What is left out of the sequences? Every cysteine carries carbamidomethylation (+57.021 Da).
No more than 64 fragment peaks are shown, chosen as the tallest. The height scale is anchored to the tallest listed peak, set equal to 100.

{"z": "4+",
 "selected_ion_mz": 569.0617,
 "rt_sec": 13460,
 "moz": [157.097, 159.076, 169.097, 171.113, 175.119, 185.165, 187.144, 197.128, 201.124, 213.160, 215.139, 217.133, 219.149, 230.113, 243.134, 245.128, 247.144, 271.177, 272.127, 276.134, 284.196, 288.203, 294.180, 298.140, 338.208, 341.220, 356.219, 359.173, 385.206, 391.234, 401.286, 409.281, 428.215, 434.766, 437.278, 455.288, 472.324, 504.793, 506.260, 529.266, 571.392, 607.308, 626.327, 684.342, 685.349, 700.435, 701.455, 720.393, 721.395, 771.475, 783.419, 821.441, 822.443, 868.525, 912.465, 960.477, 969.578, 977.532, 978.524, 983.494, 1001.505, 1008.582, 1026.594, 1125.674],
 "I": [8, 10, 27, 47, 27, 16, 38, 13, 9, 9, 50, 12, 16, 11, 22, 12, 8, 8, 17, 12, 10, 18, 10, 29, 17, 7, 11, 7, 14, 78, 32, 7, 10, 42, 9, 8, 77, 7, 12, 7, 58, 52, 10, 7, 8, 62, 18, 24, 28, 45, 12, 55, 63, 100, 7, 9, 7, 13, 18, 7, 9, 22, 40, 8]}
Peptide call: AVIGMTAGATGAFVGTPAEVALIR [very high]
Modified residues: none
Monoisotopic mass: 2272.2249 Da
Error: -3.2 ppm
Matched intensity: 54%
Source protein: Mitochondrial 2-oxoglutarate/malate carrier protein (SLC25A11, Q02978)
Position in protein: 123-146
Organism: Homo sapiens
Precursor neutral mass: 2272.218 Da
Annotated peaks: y8 (868.525), y4 (472.324), y6 (700.435), y5 (571.392), b2 (171.113), y7 (771.475), y8++ (434.766), y10 (1026.594), y3 (401.286), PAE internal (298.140), y1 (175.119), PA internal (169.097), y10-H2O (1008.582), y2 (288.203), FV-CO internal (219.149), VI-CO internal (185.165), GAF internal (276.134), TAG internal (230.113), TG internal (159.076), b7-H2O (626.327), b3 (284.196), b12 (1001.505), VI internal (213.160), y2-NH3 (271.177), VG internal (157.097), FV internal (247.144), b11-H2O (912.465), b4 (341.220), y9 (969.578), b12-H2O (983.494), y10-H2O++ (504.793)

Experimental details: Organism of origin: Homo sapiens. Experimental condition: material: high-grade serous ovarian tumour tissue; clinical group: high-grade serous ovarian cancer. The protease used was trypsin. The peptide ions were fragmented by HCD.